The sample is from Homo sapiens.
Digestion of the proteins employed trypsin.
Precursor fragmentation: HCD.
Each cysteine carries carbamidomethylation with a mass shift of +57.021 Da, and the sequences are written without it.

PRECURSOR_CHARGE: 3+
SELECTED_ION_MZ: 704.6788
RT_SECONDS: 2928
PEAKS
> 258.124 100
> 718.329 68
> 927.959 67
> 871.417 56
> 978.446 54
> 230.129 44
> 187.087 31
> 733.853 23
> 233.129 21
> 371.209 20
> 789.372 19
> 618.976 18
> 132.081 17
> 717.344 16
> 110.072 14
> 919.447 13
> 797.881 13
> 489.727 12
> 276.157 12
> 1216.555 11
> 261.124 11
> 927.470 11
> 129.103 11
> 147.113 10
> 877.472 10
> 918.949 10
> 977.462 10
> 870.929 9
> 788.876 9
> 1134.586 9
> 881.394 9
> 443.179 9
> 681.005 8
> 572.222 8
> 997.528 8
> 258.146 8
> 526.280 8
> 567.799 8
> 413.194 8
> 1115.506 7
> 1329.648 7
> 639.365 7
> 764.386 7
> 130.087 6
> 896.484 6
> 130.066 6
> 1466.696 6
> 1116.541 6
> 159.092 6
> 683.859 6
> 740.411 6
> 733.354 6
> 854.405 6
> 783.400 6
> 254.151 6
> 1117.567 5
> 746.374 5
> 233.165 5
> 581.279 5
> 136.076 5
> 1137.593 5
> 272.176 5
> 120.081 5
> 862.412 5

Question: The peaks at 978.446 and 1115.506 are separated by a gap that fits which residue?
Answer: Peak-to-peak difference 137.060; matches histidine (H), residue mass 137.059.

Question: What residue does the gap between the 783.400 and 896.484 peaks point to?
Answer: Peak-to-peak difference 113.084; matches leucine or isoleucine (L/I), residue mass 113.084.

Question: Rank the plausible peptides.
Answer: AWLFQHLTHPYPSEEQ[+0.9840]K (99%)

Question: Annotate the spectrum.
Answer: 110.072 -> imm H; 120.081 -> imm F; 129.103 -> y1-H2O; 130.087 -> y1-NH3; 136.076 -> imm Y; 147.113 -> y1; 159.092 -> imm W; 230.129 -> a2; 233.129 -> internal-PY-CO; 258.124 -> b2; 258.146 -> y2-H2O; 261.124 -> internal-PY; 276.157 -> y2; 371.209 -> b3; 413.194 -> internal-FQH; 443.179 -> internal-PSEE; 489.727 -> y8^2+; 526.280 -> internal-LFQH; 567.799 -> b9^2+; 572.222 -> internal-PSEEQ[+0.9840]; 581.279 -> y14^3+; 618.976 -> y15^3+; 681.005 -> y16^3+; 718.329 -> y6; 733.853 -> y12^2+; 783.400 -> b6; 788.876 -> y13-H2O^2+; 789.372 -> y13-NH3^2+; 797.881 -> y13^2+; 862.412 -> y14-H2O^2+; 871.417 -> y14^2+; 881.394 -> y7; 896.484 -> b7; 918.949 -> b15^2+; 919.447 -> y15-NH3^2+; 927.959 -> y15^2+; 978.446 -> y8; 997.528 -> b8; 1115.506 -> y9; 1117.567 -> b9-NH3; 1134.586 -> b9; 1216.555 -> y10; 1329.648 -> y11; 1466.696 -> y12